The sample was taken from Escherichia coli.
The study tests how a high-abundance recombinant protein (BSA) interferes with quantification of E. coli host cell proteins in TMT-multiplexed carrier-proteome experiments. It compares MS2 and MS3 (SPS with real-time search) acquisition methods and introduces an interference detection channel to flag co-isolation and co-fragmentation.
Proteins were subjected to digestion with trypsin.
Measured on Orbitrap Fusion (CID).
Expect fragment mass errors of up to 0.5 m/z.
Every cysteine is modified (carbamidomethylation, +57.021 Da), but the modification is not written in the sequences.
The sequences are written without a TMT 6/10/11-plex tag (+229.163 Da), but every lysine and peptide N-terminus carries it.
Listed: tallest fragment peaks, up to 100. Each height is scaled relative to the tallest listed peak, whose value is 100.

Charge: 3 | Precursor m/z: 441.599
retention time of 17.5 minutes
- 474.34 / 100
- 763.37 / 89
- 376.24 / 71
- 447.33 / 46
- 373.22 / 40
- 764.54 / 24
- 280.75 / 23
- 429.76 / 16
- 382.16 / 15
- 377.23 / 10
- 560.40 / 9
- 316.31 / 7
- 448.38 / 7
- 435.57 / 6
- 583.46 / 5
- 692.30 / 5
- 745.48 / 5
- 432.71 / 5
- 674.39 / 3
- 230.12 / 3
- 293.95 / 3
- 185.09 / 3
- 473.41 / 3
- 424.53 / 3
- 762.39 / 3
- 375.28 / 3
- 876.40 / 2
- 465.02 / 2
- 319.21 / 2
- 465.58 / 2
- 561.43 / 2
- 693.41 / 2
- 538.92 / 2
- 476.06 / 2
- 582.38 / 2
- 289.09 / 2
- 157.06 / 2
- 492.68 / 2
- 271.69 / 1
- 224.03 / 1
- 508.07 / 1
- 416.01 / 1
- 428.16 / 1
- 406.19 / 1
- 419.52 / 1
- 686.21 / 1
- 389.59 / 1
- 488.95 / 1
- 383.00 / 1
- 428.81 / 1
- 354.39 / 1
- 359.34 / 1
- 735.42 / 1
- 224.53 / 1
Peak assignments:
y1: 376.24
y2: 447.33
y3: 560.40
y3²⁺: 280.75
y4²⁺: 316.31
b4: 692.30
b5: 763.37
b5²⁺: 382.16
b6: 876.40
b7²⁺: 474.34
b4-H2O: 674.39
b5-H2O²⁺: 373.22
b6-H2O²⁺: 429.76
y1 13C: 377.23
y2 13C: 448.38
y3 13C: 561.43
b4 13C: 693.41
b5 13C: 764.54
Rank 1: DYPSALAK
Match probability: 99%
Modified residues: only the fixed ones | Molecular formula: C55[13C]8H101N11[15N]2O17 | Monoisotopic mass: 1321.7647 Da | Share of listed intensity explained: 86% | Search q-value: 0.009 | Species: Escherichia coli | Neutral mass: 1321.775 Da